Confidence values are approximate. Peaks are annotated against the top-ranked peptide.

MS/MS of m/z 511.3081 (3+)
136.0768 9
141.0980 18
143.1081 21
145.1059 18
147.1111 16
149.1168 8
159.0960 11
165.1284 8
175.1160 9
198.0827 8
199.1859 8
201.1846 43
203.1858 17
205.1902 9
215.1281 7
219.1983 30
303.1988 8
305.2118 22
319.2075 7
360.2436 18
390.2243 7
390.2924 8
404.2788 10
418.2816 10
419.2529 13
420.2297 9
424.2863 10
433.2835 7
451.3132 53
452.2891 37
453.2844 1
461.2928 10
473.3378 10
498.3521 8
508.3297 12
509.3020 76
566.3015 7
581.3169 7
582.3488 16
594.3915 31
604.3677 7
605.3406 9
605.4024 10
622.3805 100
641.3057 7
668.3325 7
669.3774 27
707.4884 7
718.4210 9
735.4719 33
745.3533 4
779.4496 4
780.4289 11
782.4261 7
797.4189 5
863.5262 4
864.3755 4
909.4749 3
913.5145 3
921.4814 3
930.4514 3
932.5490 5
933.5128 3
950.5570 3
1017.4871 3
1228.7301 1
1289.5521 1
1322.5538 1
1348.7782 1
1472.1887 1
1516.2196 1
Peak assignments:
ion	m/z
tag ion	305.2118
y4-18^2	390.2243
a1	424.2863
y1	451.3132
b1	452.2891
b2	509.3020
y2	582.3488
a3	594.3915
b3-18	604.3677
b3	622.3805
y3	669.3774
b4	735.4719
y4-18	779.4496
y4-17	780.4289
b5	863.5262
b6-18	932.5490
b6	950.5570
First choice: (+304.21)-FGLIQSMK(+304.21)
Confidence: high, 99%
Chemical formula: C56[13C]14H118N16[15N]2O17S | Theoretical neutral mass: 1530.9053 Da | Mass error: -1.9 ppm | Intensity explained: 48% | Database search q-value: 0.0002 | Protein: IST1 homolog (IST1, P53990) | Neutral mass: 1530.902 Da | Residues whose order the peaks leave open: none

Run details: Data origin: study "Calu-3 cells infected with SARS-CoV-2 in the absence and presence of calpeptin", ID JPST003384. Derived from Homo sapiens. Sample conditions: strain: Calu-3; material: cells. Peptides were produced with trypsin as the protease. MS used: TripleTOF 5600.